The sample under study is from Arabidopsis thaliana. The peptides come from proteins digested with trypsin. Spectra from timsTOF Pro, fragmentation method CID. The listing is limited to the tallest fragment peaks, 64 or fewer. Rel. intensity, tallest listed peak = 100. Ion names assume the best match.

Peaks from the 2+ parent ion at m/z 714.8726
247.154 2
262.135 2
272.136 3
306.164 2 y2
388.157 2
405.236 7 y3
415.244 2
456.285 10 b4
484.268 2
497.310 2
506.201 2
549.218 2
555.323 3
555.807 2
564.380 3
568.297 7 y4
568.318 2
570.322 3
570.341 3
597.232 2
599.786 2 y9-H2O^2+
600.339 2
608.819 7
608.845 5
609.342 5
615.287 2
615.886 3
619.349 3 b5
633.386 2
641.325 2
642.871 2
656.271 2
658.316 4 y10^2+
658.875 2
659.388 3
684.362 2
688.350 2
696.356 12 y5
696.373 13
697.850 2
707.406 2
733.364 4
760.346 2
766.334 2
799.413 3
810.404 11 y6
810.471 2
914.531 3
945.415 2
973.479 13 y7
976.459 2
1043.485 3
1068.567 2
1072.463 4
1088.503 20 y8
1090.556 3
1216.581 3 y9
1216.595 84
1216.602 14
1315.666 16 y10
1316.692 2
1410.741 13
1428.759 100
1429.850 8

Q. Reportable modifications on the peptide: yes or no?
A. No reportable modification.

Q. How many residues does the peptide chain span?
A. A total of 11 residues.

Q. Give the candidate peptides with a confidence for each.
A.
1. IVKDYNQYVMR [firm, 99%]

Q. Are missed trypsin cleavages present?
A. No cut occurred after K3, so the count is 1.

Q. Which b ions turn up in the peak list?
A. b4 and b5.